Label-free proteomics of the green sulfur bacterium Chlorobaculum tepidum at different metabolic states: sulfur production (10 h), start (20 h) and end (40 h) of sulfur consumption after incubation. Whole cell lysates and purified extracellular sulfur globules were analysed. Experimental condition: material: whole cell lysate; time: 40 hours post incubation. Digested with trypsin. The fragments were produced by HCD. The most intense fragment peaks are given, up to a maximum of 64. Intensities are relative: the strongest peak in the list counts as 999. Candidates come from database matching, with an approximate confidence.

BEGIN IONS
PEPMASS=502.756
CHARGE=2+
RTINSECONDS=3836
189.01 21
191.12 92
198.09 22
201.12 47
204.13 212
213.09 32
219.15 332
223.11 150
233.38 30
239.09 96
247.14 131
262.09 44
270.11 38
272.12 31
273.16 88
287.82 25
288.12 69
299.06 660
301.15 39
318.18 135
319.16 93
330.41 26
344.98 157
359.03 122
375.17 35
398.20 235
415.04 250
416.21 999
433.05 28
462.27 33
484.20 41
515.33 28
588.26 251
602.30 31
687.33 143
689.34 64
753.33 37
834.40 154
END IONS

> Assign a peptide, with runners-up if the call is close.
* AVFVGDPN[Deamidated]GK, probability 99%

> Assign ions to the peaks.
y2	204.13
y3	319.16
y4	416.21
y6	588.26
y7	687.33
y8	834.40
b3	318.18
y3-H2O	301.15
y4-H2O	398.20
GDP internal	270.11
VGD internal	272.12